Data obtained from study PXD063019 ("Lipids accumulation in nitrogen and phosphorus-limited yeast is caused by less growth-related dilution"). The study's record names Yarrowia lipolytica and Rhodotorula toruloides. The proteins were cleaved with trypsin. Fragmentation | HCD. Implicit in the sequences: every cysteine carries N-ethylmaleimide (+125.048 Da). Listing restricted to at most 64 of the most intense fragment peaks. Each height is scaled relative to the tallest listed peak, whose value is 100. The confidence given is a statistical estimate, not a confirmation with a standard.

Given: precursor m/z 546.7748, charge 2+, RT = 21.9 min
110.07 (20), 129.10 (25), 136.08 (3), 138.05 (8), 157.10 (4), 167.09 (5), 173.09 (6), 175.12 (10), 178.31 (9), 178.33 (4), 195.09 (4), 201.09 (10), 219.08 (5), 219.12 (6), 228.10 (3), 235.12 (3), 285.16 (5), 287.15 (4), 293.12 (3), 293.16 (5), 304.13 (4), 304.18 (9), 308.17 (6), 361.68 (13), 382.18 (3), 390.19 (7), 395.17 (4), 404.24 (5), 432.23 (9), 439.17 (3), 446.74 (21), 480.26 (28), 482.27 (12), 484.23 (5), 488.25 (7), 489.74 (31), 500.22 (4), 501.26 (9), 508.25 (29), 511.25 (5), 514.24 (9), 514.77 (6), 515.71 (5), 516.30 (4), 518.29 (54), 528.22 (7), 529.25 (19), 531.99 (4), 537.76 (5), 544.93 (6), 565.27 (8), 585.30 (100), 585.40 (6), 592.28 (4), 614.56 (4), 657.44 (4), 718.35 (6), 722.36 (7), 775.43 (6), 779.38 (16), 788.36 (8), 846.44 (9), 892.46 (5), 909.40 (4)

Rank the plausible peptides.
AEIGHPPSER (almost certain, 99%)

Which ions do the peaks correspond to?
175.12 (y1), 488.25 (y4), 585.30 (y5), 293.16 (y5²⁺), 722.36 (y6), 361.68 (y6²⁺), 779.38 (y7), 390.19 (y7²⁺), 892.46 (y8), 446.74 (y8²⁺), 511.25 (y9²⁺), 201.09 (b2), 508.25 (b5), 173.09 (a2), 480.26 (a5), 167.09 (GH-CO internal), 195.09 (GH internal), 235.12 (HP internal), 308.17 (IGH internal), 110.07 (imm(H))

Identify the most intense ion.
Peak m/z 585.30 -> y5: the last 5 residues (PPSER), charge 1+.

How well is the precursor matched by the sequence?
With a calculated m/z of 546.7753, the error comes to -0.8 ppm.

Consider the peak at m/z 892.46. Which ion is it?
The signal at m/z 892.46 corresponds to y8, namely the last 8 residues (IGHPPSER), charge 1+.

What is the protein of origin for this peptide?
DNA polymerase epsilon subunit B (AAT19DRAFT_9567, A0A2T0A2I7, Rhodotorula toruloides), residues 278 to 287 (other genes whose proteins hold it: 3).